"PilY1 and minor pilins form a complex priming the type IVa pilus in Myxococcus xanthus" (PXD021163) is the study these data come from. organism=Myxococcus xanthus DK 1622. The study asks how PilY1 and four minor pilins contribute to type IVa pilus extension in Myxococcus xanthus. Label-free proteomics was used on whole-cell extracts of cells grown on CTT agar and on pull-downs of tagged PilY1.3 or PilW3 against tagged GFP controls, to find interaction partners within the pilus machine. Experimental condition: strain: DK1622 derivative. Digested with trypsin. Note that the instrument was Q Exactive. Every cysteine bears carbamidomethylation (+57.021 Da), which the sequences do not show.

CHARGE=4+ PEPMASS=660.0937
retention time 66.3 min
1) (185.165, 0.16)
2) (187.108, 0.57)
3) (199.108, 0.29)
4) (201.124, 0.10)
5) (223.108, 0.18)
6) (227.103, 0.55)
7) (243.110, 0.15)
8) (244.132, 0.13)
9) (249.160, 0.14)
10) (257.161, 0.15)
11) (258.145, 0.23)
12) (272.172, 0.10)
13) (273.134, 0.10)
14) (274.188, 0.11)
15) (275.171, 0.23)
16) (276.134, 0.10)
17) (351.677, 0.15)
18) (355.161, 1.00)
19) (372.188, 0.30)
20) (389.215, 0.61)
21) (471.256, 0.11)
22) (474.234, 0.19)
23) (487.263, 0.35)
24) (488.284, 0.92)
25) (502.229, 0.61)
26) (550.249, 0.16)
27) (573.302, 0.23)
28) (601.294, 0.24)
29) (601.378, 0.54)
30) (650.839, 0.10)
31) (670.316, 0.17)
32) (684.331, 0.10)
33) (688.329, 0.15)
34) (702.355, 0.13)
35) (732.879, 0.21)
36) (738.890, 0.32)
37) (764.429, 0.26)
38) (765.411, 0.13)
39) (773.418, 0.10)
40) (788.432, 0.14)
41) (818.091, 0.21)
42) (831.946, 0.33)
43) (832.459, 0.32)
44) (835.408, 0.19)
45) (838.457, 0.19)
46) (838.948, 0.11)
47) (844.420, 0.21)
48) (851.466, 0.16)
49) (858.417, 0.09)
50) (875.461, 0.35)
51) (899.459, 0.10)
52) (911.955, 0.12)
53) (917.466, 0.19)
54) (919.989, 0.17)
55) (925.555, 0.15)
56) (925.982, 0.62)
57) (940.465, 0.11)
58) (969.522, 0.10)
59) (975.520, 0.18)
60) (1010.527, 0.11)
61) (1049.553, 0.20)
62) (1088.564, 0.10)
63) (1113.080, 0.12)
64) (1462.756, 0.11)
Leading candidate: SVPEQFVTSSVVRPDSASYIVNQK (prob. 0.99)
Chemical formula: C116H185N31O39
Mass error: +0.4 ppm
Explained intensity: 59%
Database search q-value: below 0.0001
Organism: Myxococcus xanthus
Precursor neutral mass: 2636.346 Da
Stretches of unproven order: S1-V2, P3-E4, Q5-F6, V12-A17, Y19-I20, Q23-K24
Assignments:
355.161  int PEQ
488.284  y4
925.982  y17^2+
389.215  y3
502.229  int PEQF
187.108  b2
227.103  int PE
875.461  y16^2+
831.946  y15^2+
738.890  y13^2+
372.188  y3-17
199.108  int PE-28
764.429  y6
275.171  y2
258.145  y2-17
917.466  y17-17^2+
975.520  y18^2+
670.316  b6-18
851.466  y7
688.329  b6
243.110  int NQ
257.161  y2-18
788.432  y14^2+
1113.080  y20^2+
471.256  y4-17
276.134  int QF
201.124  int VT